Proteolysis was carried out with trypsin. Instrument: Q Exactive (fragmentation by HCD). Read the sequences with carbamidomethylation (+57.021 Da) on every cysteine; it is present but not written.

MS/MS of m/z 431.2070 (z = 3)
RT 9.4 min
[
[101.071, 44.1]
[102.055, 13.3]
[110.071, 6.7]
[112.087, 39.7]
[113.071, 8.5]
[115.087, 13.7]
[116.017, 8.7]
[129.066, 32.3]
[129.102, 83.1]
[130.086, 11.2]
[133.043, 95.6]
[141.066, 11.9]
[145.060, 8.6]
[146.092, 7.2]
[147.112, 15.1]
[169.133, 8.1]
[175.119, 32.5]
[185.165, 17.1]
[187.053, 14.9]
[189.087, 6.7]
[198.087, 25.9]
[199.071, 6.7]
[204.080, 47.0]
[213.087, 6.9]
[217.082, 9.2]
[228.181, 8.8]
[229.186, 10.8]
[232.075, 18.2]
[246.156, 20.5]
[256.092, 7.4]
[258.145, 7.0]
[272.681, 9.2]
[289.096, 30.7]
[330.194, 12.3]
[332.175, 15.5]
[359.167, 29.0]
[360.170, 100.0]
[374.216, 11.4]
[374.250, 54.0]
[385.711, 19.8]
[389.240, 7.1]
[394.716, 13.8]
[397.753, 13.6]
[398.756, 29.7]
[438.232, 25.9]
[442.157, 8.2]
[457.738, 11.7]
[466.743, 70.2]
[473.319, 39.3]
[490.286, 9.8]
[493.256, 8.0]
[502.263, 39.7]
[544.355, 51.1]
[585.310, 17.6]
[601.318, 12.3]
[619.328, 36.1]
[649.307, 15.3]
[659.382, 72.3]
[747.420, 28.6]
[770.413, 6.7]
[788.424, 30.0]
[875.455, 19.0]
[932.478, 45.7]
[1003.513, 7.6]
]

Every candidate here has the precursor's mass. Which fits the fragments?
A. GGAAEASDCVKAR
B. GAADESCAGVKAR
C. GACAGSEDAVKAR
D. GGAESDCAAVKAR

Choice C (GACAGSEDAVKAR).

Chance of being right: 99%
Annotation: 133.043 imm(C(cam)), 659.382 y6, 466.743 y9^2+, 374.250 y3, 544.355 y5, 204.080 AC-CO internal, 932.478 y9, 101.071 a2, 502.263 y10^2+, 112.087 imm(R-NH3), 473.319 y4, 175.119 y1, 129.066 b2, 289.096 b3, 788.424 y7, 438.232 y8^2+, 246.156 y2, 385.711 y7-H2O^2+, 875.455 y8, 232.075 AC internal, 394.716 y7^2+, 102.055 imm(E), 330.194 y6^2+, 457.738 y9-H2O^2+, 217.082 SE internal, 272.681 y5^2+, 145.060 GS internal, 493.256 y10-H2O^2+, 1003.513 y10, 199.071 SE-H2O internal, 189.087 SE-CO internal, 770.413 y7-H2O